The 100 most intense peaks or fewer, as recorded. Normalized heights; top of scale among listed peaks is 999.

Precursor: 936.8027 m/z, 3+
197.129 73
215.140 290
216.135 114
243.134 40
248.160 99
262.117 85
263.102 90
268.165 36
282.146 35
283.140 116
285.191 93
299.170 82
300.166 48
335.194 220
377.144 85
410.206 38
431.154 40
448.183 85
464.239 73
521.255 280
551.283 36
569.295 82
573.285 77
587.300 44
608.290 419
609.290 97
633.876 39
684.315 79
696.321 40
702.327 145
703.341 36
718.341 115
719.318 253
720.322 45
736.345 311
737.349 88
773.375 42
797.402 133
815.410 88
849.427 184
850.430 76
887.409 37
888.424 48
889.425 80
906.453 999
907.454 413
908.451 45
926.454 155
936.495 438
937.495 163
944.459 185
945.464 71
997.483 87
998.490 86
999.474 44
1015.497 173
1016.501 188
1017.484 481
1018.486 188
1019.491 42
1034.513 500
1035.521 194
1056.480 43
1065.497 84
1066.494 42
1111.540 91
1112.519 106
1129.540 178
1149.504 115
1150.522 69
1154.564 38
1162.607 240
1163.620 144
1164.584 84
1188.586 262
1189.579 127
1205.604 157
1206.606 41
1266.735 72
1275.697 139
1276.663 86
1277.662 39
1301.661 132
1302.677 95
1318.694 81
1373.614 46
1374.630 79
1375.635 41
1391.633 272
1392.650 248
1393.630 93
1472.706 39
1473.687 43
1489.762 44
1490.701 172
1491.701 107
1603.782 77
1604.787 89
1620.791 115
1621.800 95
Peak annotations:
906.453  y9
1034.513  y10
1017.484  y10-NH3
608.290  y6
907.454  y9+i
736.345  y7
215.140  a2
521.255  y5
1391.633  b12
1188.586  y11-NH3
719.318  y7-NH3
335.194  y3
1035.521  y10+i
1016.501  y10-H2O
1018.486  y10-NH3+i
944.459  b8
849.427  y8
1129.540  b10
1015.497  b9
1490.701  b13
1205.604  y11
926.454  b8-H2O
702.327  b6
797.402  b7-H2O
1301.661  y12-NH3
718.341  y7-H2O
216.135  internal SK
1491.701  b13+i
1112.519  b10-NH3
248.160  y2
609.290  y6+i
285.191  internal IK[+43.0058]
1111.540  y20^2
263.102  internal FD
1604.787  b14+i
815.410  b7
737.349  y7+i
997.483  y18^2
377.144  internal NFD
448.183  internal ANFD
262.117  internal NF
1164.584  b21-NH3^2
299.170  internal QGI
569.295  b5-H2O
1318.694  y12
889.425  y9-NH3
684.315  b6-H2O
1374.630  b12-NH3
1603.782  b14
850.430  y8+i
464.239  y4
945.464  b8+i
300.166  internal K[+43.0058]Q
888.424  y9-H2O
1373.614  b12-H2O
720.322  y7-NH3+i
908.451  y9+2i
587.300  b5
1473.687  b13-NH3
1019.491  y10-NH3+2i
1206.606  y11+i
1375.635  b12-NH3+i
696.321  b12^2
243.134  b2
1472.706  b13-H2O
Assignment: EISKEDLEANFDVIK[+43.0058]QGIQSGESTK
Estimated probability: 0.90
Molecular formula: C119H194N32O46
Mass error: +1.3 ppm
Matched intensity: 75%
Bonds covered: 19 of 24
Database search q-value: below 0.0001
Protein: Uncharacterized protein (DPMN_026951, A0A9D4LUD5)
Protein positions: 126-150
Taxon: Dreissena polymorpha
Measured neutral mass: 2807.386 Da

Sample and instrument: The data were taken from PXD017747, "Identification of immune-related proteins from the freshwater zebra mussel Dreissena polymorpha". The sample originates from Dreissena polymorpha. Protease for the digest: trypsin. MS instrument: Q Exactive HF.